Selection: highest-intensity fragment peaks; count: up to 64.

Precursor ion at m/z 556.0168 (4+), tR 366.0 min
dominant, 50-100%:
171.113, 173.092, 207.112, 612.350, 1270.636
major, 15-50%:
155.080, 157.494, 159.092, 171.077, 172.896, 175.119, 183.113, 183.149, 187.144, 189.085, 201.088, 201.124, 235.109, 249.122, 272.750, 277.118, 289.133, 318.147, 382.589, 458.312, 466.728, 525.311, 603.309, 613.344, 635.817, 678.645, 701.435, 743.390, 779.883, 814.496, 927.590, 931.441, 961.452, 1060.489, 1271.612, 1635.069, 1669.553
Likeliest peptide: VAESFEC[+57.0215]KPIEGMMSHQLK
P(correct): 99%
Elemental formula: C95H153N25O30S3; Calculated monoisotopic mass: 2220.0377 Da; Mass error: +0.2 ppm; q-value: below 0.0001; Source protein: Peptidase M24 domain-containing protein (TRIADDRAFT_64279, B3S8A7); Protein positions: 177-195; Precursor neutral mass: 2220.038 Da; Order taken from the database: V1-A2, S4-E6, C7-K8, P9-I10, G12-M13, H16-K19
Peak labels:
* 171.11 = b2
* 525.31 = y4
* 612.35 = y5
* 635.82 = y11^2+
* 743.39 = y6
* 779.88 = y13^2+
* 931.44 = y8
* 961.45 = y16^2+
* 1060.49 = y9
* 1270.64 = y11

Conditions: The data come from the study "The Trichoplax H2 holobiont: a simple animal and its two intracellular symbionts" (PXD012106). The biological source of the sample is Trichoplax sp. H2. Recorded for this sample: material: whole animals. Protein digestion was performed with trypsin. Instrument = Q Exactive; fragmentation = HCD.